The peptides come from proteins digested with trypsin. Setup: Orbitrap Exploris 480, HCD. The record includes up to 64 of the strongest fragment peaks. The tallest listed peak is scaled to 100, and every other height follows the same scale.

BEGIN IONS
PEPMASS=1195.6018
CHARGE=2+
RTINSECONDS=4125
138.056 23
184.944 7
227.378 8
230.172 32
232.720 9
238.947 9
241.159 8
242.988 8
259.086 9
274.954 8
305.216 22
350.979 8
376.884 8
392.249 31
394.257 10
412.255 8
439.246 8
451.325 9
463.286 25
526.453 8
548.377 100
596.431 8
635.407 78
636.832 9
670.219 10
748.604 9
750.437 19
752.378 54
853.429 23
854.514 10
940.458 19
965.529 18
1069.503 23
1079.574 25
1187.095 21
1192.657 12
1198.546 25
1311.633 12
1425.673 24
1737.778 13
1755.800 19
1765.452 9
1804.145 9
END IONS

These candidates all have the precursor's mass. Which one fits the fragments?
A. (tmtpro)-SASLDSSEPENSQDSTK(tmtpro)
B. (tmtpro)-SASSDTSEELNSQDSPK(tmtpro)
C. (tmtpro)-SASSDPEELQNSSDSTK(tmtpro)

Option B.

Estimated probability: 99%
Ion assignments: y1 (451.325), y2 (548.377), y3 (635.407), y4 (750.437), y6 (965.529), y7 (1079.574), y8 (1192.657), b1 (392.249), b2 (463.286), b5 (752.378), b6 (853.429), b7 (940.458), b8 (1069.503), b9 (1198.546), b10 (1311.633), b11 (1425.673), b14 (1755.800), b14-H2O (1737.778), parent-NH3²⁺ (1187.095), whole tag (305.216)